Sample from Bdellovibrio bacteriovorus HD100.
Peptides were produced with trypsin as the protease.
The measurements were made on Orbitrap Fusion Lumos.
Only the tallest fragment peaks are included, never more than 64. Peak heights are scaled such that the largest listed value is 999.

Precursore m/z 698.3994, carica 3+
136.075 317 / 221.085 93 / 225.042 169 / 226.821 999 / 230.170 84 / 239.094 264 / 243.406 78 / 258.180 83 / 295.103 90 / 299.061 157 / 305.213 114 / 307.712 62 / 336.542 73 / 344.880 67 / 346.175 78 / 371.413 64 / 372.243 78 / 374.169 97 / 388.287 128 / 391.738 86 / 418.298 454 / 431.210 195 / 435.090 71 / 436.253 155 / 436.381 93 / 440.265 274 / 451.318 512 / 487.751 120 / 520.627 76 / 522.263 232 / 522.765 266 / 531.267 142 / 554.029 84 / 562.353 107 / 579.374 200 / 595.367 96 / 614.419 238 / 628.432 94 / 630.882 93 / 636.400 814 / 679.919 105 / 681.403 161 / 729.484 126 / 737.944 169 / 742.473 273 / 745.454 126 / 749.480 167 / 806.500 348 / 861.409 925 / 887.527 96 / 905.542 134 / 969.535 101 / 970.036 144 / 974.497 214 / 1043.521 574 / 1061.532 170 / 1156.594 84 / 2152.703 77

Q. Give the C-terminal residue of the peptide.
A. K (lysine).

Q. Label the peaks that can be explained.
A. immonium Y = 136.075; tag ion = 305.213; b1 = 436.253; y1 = 451.318; y2-NH3 = 562.353; y2 = 579.374; y3 = 636.400; y4 = 749.480; y5 = 806.500; b4 = 861.409; b5 = 974.497; b6-H2O = 1043.521; b6 = 1061.532; b7-H2O = 1156.594

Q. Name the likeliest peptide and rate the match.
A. (+304.21)-MFDYISLLGIGQK(+304.21)
Certainty: probable

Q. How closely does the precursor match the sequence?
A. The error is -5.9 ppm relative to the theoretical m/z of 698.4035.

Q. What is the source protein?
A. Penicillin-binding protein (Bd2460, Q6MKD9), residues 411 to 423.

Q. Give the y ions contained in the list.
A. y1, y2, y3, y4 and y5.

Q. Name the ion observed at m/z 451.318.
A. m/z: 451.318 | Ion: y1 | Description: the last residue (K), charge 1+